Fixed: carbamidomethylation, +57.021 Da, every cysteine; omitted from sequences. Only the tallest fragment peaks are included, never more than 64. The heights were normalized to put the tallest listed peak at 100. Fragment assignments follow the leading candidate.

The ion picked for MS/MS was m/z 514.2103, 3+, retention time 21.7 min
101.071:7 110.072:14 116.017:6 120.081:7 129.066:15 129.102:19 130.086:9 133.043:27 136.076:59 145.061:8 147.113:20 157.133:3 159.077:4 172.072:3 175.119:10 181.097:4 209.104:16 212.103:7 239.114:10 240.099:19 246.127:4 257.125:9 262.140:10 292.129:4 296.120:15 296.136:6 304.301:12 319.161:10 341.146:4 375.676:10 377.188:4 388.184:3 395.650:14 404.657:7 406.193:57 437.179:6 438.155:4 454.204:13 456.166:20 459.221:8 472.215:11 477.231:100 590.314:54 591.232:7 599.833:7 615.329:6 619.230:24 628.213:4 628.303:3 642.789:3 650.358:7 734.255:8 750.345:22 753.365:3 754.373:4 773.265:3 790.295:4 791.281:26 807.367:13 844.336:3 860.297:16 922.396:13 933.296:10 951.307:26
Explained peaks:
y(1) +K 147.11
y(2) +D 262.14
y(3) +G 319.16
y(4) +S 406.19
y(5) +A 477.23
y(6) +L 590.31
y(7) +C 750.35
y(7)(2+) 375.68
y(8) +G 807.37
y(9) +N[+0.9840] 922.40
b(2) +AH 209.10
b(3) +S 296.14
b(4) +C 456.17
b(5) +Y 619.23
b(6) +N[+0.9840] 734.26
b(7) +G 791.28
b(8) +C 951.31
y(1)-H2O 129.10
y(1)-NH3 130.09
y(4)-H2O 388.18
y(5)-H2O 459.22
b(4)-H2O 438.16
b(7)-H2O 773.27
b(8)-H2O 933.30
a(5) 591.23
int(SG) 145.06
int(AS) 159.08
imm(H) 110.07
imm(C(cam)) 133.04
imm(Y) 136.08
Best match: AHSCYN[+0.9840]GCLASGDK
Assignment confidence: very high, 99%
Also possible: nothing close
Mods: deamidation on N6
Chemical formula: C61H93N19O24S2
Monoisotopic mass: 1539.6082 Da
Precursor mass error: +0.5 ppm
Backbone bonds with an ion: 12 of 13
Protein's organism: Homo sapiens
Residues the ladder does not order: A1-H2

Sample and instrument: The sample comes from Homo sapiens. Sample conditions: strain: U2OS; material: cells; method: Q Exactive HF; fraction: F1. Digested with trypsin. Spectra were acquired by HCD fragmentation.